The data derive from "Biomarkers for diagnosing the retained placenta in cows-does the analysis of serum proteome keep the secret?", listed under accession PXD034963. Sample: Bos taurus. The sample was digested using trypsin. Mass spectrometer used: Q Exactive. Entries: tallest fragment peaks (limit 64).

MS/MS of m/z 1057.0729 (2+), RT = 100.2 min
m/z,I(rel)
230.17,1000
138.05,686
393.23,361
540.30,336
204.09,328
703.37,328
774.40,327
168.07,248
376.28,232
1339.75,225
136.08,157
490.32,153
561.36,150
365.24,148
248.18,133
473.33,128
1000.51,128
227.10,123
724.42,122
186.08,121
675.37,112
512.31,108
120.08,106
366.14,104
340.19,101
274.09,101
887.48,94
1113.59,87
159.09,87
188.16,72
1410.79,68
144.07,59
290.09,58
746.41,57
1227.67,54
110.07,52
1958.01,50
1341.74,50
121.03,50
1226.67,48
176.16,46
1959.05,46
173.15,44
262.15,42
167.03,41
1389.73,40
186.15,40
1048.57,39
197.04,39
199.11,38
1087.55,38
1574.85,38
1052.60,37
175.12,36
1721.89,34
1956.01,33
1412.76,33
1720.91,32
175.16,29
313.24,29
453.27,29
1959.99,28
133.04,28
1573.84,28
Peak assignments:
230.17  whole tag
393.23  b1
540.30  b2
703.37  b3
774.40  b4
376.28  y1
1339.75  y9
136.08  imm(Y)
490.32  y2
561.36  y3
365.24  a1
227.10  int(PE)
724.42  y4
675.37  a3
512.31  a2
120.08  imm(F)
340.19  int(PEL)
887.48  y5
1410.79  y10
746.41  a4
1227.67  b8 isotope
1226.67  b8
1389.73  b9
1048.57  prec-NH3 2+
199.11  int(PE-CO)
1574.85  y11 isotope
1720.91  y12
453.27  int(PELL)
1573.84  y11
Assignment: [+229.1629]-YFYAPELLYYANK[+229.1629] (99%)
Mods: a TMT 6/10/11-plex tag on the N-terminus and a TMT 6/10/11-plex tag on K13
Explained intensity: 60%
Cleavages seen: 9 of 12
From protein: Albumin (ALB, P02769)
Taxon: Bos taurus
Peptide ends: one end was not made by the enzyme
Order not shown by the fragments: P5-L8